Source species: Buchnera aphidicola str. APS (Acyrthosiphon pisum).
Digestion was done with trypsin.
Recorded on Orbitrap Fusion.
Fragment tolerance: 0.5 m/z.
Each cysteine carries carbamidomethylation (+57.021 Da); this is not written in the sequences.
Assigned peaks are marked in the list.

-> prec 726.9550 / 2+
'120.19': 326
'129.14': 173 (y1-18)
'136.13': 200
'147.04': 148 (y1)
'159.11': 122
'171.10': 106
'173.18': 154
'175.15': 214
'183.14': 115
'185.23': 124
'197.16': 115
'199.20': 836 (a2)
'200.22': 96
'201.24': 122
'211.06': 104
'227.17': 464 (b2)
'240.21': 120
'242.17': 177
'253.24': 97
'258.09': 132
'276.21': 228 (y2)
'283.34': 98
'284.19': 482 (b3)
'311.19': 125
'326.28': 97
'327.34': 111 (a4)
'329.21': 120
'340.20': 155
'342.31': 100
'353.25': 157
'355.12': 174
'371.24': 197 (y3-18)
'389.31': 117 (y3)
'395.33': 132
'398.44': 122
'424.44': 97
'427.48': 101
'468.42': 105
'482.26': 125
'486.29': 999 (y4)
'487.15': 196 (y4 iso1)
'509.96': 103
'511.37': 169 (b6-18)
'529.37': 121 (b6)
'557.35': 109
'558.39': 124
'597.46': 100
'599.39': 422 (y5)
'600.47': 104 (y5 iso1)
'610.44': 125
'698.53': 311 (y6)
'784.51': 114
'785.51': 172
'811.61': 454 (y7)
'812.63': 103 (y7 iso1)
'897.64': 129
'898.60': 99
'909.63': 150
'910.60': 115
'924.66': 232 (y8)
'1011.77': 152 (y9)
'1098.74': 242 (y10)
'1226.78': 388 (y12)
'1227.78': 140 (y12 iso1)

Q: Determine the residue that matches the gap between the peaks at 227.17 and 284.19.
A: The separation is 57.02, consistent with glycine (G) at residue mass 57.02.

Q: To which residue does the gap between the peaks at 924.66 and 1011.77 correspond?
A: The step is 87.11; serine (S) has residue mass 87.03 and matches it.

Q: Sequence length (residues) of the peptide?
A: Length: 14 residues.

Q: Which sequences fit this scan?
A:
- LLGASSILVLPIEK (confidence 99%)

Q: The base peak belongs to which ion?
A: The annotation at m/z 486.29 is y4, which stands for the last 4 residues (PIEK), charge 1+.

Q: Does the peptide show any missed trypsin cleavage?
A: Zero missed sites.

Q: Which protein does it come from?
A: ATP phosphoribosyltransferase (hisG, P57200), residues 283 to 296.